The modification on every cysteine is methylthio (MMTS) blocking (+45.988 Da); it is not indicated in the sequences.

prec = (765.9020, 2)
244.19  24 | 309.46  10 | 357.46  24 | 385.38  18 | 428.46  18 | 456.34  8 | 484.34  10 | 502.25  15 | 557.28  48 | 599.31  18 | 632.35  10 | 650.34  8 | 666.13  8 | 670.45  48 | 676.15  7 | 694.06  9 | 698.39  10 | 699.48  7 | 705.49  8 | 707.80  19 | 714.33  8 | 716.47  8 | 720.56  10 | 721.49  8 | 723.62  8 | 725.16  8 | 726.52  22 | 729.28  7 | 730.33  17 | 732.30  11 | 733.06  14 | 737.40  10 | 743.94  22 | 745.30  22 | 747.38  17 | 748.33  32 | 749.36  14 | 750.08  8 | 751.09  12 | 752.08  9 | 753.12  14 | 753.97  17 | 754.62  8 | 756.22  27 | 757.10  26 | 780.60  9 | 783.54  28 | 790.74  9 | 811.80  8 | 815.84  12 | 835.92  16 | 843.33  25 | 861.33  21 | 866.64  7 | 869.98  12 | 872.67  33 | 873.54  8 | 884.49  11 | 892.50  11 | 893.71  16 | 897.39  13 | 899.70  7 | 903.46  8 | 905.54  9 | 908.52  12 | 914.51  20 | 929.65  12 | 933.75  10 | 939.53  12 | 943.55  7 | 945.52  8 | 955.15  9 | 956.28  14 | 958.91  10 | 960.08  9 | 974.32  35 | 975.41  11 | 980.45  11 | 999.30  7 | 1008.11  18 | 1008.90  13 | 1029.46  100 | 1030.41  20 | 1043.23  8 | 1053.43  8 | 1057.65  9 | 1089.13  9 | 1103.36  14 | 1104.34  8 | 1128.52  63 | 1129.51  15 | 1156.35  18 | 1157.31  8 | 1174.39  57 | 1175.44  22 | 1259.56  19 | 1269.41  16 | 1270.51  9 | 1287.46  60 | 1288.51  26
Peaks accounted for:
* 244.19 = y2 +PK
* 557.28 = y5 +EAL
* 670.45 = y6 +L
* 783.54 = y7 +I
* 914.51 = y8 +M
* 1029.46 = y9 +D
* 1128.52 = y10 +V
* 1259.56 = y11 +M
* 666.13 = y12++ +A
* 502.25 = b5
* 748.33 = b7 +DM
* 861.33 = b8 +I
* 974.32 = b9 +L
* 1103.36 = b10 +E
* 1174.39 = b11 +A
* 1287.46 = b12 +L
* 599.31 = b6-H2O
* 730.33 = b7-H2O
* 843.33 = b8-H2O
* 749.36 = b7 13C
* 975.41 = b9 13C
* 1030.41 = y9 13C
* 1104.34 = b10 13C
* 1129.51 = y10 13C
* 1175.44 = b11 13C
* 1288.51 = b12 13C
Peptide call: EAAMVDMILEALPK, probability 99%
Modifications: none
Elemental formula: C67H115N15O21S2
Mass error: +4.0 ppm
Explained intensity: 46%
Cleavages seen: 11 of 13
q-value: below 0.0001
Source protein: Band 7 domain-containing protein (BEMITA_LOCUS10760, A0A9P0ADN7)
Protein positions: 353-366
Taxon: Bemisia tabaci
Precursor neutral mass: 1529.789 Da
Order taken from the database: E1-A2, P13-K14

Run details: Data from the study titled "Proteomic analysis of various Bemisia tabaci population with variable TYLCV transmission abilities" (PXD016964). Sample origin: Bemisia tabaci. Enzyme: trypsin. Instrument for these spectra: LTQ Orbitrap Velos. Low-resolution MS/MS; allow 0.5 m/z on fragment masses.